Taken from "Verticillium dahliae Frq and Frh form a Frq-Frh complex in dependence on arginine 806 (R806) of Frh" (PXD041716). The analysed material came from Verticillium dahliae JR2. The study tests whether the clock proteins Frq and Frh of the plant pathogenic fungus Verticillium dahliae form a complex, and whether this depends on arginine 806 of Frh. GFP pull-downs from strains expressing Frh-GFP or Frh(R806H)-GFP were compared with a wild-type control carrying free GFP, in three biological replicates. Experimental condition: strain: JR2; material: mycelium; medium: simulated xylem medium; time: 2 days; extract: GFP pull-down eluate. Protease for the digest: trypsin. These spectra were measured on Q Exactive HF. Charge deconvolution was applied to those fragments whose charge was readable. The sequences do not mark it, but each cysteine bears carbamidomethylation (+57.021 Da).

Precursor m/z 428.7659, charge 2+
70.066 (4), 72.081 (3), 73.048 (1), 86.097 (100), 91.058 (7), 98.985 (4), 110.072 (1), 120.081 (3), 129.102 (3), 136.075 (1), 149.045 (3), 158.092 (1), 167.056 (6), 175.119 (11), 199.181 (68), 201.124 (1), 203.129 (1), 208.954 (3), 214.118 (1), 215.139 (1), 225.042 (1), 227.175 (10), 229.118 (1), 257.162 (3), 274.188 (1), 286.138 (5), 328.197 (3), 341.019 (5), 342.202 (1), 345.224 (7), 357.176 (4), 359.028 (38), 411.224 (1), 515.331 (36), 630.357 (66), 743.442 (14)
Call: LLN[Deamidated]GLAVR 99%
Modifications: deamidation on N3
Elemental formula: C38H69N11O11
Theoretical neutral mass: 855.5178 Da
Matched intensity: 80%
Cleavages seen: 6 of 7
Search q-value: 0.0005
Species: Verticillium dahliae
Residues whose order the peaks leave open: G4-L5
Ion assignments:
86.097: imm(L/I)
199.181: a(2)
630.357: y(6)
515.331: y(5)
743.442: y(7)
175.119: y(1)
227.175: b(2)
345.224: y(3)
286.138: int LN[Deamidated]G
357.176: int N[Deamidated]GLA
257.162: y(2)-NH3
328.197: y(3)-NH3
72.081: imm(V)
158.092: y(1)-NH3
201.124: int LN[Deamidated]-CO
274.188: y(2)
342.202: b(3)
229.118: int LN[Deamidated]